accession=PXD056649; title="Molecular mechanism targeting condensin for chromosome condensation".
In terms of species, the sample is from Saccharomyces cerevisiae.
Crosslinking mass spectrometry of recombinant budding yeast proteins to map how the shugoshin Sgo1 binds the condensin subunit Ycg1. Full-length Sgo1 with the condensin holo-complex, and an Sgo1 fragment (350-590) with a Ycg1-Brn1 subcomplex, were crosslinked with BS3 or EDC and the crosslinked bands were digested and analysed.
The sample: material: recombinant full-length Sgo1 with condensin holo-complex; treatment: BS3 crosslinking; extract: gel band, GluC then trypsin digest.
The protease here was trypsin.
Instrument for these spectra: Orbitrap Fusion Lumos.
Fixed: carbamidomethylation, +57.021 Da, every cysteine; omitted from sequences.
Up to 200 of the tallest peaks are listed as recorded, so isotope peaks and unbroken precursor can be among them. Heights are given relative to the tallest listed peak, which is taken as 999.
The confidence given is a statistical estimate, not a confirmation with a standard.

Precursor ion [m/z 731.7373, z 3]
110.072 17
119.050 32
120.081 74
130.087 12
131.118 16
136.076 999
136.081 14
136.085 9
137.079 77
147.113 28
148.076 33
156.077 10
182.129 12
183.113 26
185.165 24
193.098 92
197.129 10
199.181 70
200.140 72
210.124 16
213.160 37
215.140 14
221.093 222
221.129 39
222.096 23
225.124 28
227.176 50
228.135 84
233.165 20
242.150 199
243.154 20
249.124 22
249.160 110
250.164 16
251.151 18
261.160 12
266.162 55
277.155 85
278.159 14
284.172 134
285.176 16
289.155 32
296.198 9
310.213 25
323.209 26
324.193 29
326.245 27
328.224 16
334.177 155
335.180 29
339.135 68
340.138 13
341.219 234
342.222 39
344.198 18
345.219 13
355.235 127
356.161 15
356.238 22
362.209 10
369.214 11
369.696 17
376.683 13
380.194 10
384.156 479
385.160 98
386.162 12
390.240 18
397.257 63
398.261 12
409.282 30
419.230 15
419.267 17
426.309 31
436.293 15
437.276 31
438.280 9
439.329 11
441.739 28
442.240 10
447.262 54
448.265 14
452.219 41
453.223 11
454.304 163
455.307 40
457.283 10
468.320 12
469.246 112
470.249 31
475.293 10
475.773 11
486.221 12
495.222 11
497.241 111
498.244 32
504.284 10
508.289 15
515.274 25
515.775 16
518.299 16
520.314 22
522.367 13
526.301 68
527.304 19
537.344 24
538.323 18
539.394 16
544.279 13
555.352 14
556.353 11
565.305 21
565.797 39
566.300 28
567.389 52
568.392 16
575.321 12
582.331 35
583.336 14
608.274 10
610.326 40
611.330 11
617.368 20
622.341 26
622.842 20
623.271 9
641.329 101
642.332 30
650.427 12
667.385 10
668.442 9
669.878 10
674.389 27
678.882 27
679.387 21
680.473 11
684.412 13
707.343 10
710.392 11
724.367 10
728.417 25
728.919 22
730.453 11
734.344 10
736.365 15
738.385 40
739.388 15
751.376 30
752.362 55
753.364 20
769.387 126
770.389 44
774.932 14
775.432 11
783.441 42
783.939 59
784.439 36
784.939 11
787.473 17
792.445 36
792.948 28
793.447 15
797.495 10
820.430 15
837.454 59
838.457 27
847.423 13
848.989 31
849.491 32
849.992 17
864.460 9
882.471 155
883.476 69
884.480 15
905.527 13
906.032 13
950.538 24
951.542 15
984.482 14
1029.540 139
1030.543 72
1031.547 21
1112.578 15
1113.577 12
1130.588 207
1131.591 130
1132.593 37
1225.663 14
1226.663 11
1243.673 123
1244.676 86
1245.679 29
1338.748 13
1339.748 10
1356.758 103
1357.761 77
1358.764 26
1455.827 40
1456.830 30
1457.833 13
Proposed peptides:
1. YGYLIQVLLTFLQDELHK, probability 99%
Formula: C105H161N23O28
Calculated mass: 2192.1881 Da
Intensity explained: 87%
Bond coverage: 16 of 17
Labelled peaks:
  110.072 immonium H
  120.081 immonium F
  130.087 y(1)-NH3
  136.076 immonium Y
  137.079 immonium Y iso1
  147.113 y(1)
  185.165 int. VL-CO
  193.098 a(2)
  197.129 int. LT-H2O
  199.181 int. LI-CO
  200.140 int. QV-CO
  213.160 int. VL
  215.140 int. LT
  221.093 b(2)
  221.129 int. TF-CO
  222.096 b(2) iso1
  227.176 int. LI
  228.135 int. QV
  233.165 int. FL-CO
  242.150 int. IQ
  243.154 int. IQ iso1
  249.124 int. TF
  249.160 int. YL-CO
  250.164 int. YL-CO iso1
  251.151 int. LH
  261.160 int. FL
  266.162 y(2)-H2O
  277.155 int. YL
  278.159 int. YL iso1
  284.172 y(2)
  285.176 y(2) iso1
  310.213 int. LLT-H2O
  326.245 int. VLL
  328.224 int. LLT
  334.177 int. GYL
  335.180 int. GYL iso1
  341.219 int. IQV
  342.222 int. IQV iso1
  344.198 int. LTF-H2O
  355.235 int. LIQ
  356.161 a(3)
  356.238 int. LIQ iso1
  362.209 int. LTF
  376.683 y(6)-NH3^2
  380.194 int. ELH
  384.156 b(3)
  385.160 b(3) iso1
  386.162 b(3) iso2
  390.240 int. YLI
  397.257 y(3)
  398.261 y(3) iso1
  441.739 y(7)^2
  442.240 y(7)^2 iso1
  447.262 int. GYLI
  448.265 int. GYLI iso1
  454.304 int. LIQV
  455.307 int. LIQV iso1
  469.246 a(4)
  470.249 a(4) iso1
  475.293 int. LLTF
  486.221 int. LQDE
  495.222 int. DELH
  497.241 b(4)
  498.244 b(4) iso1
  508.289 y(4)-H2O
  515.274 y(8)^2
  515.775 y(8)^2 iso1
  518.299 int. YLIQ
  526.301 y(4)
  527.304 y(4) iso1
  565.797 y(9)^2
  566.300 y(9)^2 iso1
  582.331 a(5)
  583.336 a(5) iso1
  610.326 b(5)
  611.330 b(5) iso1
  622.341 y(10)^2
  622.842 y(10)^2 iso1
  641.329 y(5)
  642.332 y(5) iso1
  669.878 y(11)-H2O^2
  678.882 y(11)^2
  679.387 y(11)^2 iso1
  710.392 a(6)
  728.417 y(12)^2
  728.919 y(12)^2 iso1
  738.385 b(6)
  739.388 b(6) iso1
  751.376 y(6)-H2O
  752.362 y(6)-NH3
  753.364 y(6)-NH3 iso1
  769.387 y(6)
  770.389 y(6) iso1
  783.441 y(13)-H2O^2
  783.939 y(13)-NH3^2
  784.439 y(13)-NH3^2 iso1
  784.939 y(13)-NH3^2 iso2
  792.445 y(13)^2
  792.948 y(13)^2 iso1
  793.447 y(13)^2 iso2
  820.430 b(7)-NH3
  837.454 b(7)
  838.457 b(7) iso1
  848.989 y(14)^2
  849.491 y(14)^2 iso1
  849.992 y(14)^2 iso2
  864.460 y(7)-H2O
  882.471 y(7)
  883.476 y(7) iso1
  884.480 y(7) iso2
  905.527 y(15)^2
  906.032 y(15)^2 iso1
  950.538 b(8)
  951.542 b(8) iso1
  1029.540 y(8)
  1030.543 y(8) iso1
  1031.547 y(8) iso2
  1112.578 y(9)-H2O
  1113.577 y(9)-H2O iso1
  1130.588 y(9)
  1131.591 y(9) iso1
  1132.593 y(9) iso2
  1225.663 y(10)-H2O
  1226.663 y(10)-H2O iso1
  1243.673 y(10)
  1244.676 y(10) iso1
  1245.679 y(10) iso2
  1338.748 y(11)-H2O
  1339.748 y(11)-H2O iso1
  1356.758 y(11)
  1357.761 y(11) iso1
  1358.764 y(11) iso2
  1455.827 y(12)
  1456.830 y(12) iso1
  1457.833 y(12) iso2